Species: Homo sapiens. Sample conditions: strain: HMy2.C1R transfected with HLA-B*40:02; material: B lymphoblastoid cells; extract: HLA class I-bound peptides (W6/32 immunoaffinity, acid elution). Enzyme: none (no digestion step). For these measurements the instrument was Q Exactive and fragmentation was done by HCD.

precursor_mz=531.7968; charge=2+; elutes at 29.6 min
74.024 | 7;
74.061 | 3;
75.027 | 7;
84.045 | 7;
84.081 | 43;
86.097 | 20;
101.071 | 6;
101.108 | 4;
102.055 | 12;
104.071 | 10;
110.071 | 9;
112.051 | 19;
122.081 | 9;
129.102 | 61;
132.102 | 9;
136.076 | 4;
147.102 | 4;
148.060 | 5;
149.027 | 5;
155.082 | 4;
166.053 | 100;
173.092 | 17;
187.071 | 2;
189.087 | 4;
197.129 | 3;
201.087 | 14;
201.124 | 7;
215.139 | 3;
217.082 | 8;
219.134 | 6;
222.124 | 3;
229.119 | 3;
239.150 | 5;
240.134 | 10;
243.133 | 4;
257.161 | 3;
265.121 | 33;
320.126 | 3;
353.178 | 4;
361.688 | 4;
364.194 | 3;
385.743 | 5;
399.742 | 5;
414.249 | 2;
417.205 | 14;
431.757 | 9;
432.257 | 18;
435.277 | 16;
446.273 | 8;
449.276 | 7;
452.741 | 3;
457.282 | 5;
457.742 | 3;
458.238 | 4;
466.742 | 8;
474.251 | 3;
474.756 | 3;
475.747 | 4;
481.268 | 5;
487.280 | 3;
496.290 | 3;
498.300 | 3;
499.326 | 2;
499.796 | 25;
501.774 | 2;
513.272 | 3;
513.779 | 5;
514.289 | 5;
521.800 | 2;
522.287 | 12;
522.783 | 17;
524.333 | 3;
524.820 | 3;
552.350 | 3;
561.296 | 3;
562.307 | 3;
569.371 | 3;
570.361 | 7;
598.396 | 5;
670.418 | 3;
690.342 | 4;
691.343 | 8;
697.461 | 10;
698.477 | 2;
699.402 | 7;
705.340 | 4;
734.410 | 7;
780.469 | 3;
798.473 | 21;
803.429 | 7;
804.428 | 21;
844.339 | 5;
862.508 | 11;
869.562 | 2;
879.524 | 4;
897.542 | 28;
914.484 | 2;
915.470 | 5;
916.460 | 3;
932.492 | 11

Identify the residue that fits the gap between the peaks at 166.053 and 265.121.
Spacing 99.068 -> valine (V), residue mass 99.068.

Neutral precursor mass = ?
1061.579 Da; that is (m/z − 1.00728) times 2.

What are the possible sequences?
AEKKIEVVM[+15.9949]
Probability: 99%
Competing matches: none

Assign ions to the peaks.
{"imm. E-H2O": 84.045, "imm. K-NH3": 84.081, "imm. L/I": 86.097, "imm. K": 101.108, "imm. E": 102.055, "y1": 166.053, "a2": 173.092, "b2": 201.087, "y2-CH4SO": 201.124, "y2": 265.121, "y3": 364.194, "b7^2": 399.742, "y7^2": 431.757, "b8^2": 449.276, "b4": 457.282, "internal EKKI": 499.326, "prec-CH4SO^2": 499.796, "b5-H2O": 552.350, "b5": 570.361, "y6-CH4SO": 670.418, "b6": 699.402, "y6": 734.410, "b7-H2O": 780.469, "b7": 798.473, "y7": 862.508, "b8-H2O": 879.524, "b8": 897.542}

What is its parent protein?
Protein furry homolog-like (FRYL, O94915), residues 28 to 36.

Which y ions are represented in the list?
y1, y2, y3, y6 and y7.